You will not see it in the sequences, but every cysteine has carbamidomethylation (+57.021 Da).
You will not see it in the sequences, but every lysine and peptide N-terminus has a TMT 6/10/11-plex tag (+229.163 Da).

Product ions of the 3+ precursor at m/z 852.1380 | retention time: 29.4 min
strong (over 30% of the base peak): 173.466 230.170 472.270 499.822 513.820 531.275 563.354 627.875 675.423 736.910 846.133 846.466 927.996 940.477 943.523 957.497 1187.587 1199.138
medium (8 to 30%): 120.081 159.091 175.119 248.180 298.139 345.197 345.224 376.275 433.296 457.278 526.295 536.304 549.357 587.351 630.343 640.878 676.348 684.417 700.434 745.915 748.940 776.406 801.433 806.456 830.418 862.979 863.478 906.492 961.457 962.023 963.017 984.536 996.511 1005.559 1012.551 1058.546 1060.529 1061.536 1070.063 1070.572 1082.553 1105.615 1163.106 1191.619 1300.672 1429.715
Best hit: DKPNIVEIEDNEIIEAVR (firm)
Mods: only the fixed ones
Calculated monoisotopic mass: 2553.4056 Da
Error: -5.2 ppm
Backbone bonds with an ion: 13 of 17
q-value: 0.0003
Protein: Uncharacterized protein (CTHT_0007400, G0RYP3)
Organism: Chaetomium thermophilum
Fragment ions:
b7 2+	627.875
whole tag	230.170
p-NH3 3+	846.466
b5 2+	513.820
b6 2+	563.354
b12 2+	927.996
p-H2O 3+	846.133
y10	1187.587
y8	943.523
y9	1058.546
b8 2+	684.417
b4 2+	457.278
b9 2+	748.940
y1	175.119
b10 2+	806.456
b11 2+	863.478
y11	1300.672
y12	1429.715
b13 2+	984.536
b1	345.197
y6	700.434
y5	587.351
y3	345.224

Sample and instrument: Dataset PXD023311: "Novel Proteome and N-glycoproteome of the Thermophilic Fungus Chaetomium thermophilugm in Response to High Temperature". The sample comes from Thermochaetoides thermophila. Recorded for this sample: strain: CGMCC 3.17990; material: mycelium; medium: CCM medium; time: 3 days growth; temperature: 30, 50 and 55 °C mixed in one TMT set; fraction: 8. Digest: trypsin. Spectra were recorded on Q Exactive Plus using HCD fragmentation.